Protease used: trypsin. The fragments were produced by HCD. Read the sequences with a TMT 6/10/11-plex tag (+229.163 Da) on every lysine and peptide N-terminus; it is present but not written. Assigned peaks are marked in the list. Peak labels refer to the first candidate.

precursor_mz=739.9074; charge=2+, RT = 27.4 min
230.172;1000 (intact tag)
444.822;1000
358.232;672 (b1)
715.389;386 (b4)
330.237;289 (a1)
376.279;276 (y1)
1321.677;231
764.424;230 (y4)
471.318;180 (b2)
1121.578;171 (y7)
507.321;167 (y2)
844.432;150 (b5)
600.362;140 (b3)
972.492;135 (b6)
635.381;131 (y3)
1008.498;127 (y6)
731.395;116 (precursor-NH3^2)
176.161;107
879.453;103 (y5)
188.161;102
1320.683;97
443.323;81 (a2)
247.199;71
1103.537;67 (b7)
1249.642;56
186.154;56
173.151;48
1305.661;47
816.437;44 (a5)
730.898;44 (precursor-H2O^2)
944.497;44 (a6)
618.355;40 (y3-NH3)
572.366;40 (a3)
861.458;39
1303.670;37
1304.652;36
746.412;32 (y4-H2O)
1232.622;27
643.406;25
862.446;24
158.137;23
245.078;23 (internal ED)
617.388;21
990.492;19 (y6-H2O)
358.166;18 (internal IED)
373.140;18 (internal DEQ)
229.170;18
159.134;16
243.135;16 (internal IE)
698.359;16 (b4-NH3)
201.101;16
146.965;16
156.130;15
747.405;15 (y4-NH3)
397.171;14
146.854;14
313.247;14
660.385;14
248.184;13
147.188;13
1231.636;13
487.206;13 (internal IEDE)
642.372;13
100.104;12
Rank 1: QIEDEQMK, 99%
Mods: only the fixed ones; Theoretical neutral mass: 1477.7852 Da; Precursor mass error: +10.2 ppm; Matched intensity: 68%; Backbone bonds with an ion: 7 of 7; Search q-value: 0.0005; Stretches of unproven order: none